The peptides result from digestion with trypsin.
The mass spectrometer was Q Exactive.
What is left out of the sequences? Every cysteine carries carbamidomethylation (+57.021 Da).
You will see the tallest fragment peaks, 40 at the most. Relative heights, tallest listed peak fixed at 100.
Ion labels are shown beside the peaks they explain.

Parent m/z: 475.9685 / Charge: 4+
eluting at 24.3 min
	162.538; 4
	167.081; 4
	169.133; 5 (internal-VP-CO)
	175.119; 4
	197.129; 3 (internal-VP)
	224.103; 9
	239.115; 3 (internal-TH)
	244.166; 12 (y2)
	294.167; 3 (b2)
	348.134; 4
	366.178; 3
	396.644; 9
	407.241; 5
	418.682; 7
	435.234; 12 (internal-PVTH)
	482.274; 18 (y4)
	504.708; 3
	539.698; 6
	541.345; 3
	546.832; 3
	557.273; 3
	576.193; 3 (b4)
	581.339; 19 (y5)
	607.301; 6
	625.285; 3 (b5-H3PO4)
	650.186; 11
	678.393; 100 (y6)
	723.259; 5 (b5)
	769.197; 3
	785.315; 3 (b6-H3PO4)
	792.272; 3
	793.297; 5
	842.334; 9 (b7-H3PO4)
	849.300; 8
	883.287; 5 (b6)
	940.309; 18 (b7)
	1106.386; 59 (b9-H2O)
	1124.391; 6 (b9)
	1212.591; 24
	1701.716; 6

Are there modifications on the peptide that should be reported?
Yes, as follows: phosphorylation on S3.

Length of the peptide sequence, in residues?
A total of 16 residues.

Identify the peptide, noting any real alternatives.
RHS[Phospho]DFCGPSVPVTHPK
Estimated probability: 0.99
Close rivals: none found

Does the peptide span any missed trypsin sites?
Yes: after R1 (1 in all).

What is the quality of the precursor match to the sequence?
A theoretical m/z of 475.9686 puts the error at -0.1 ppm.

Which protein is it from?
MAP/microtubule affinity-regulating kinase 3 (mark4b, A0A6P6QX93, Carassius auratus), residues 429 to 444.

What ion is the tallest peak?
What appears at m/z 678.393 is y6, namely the last 6 residues (PVTHPK), charge 1+.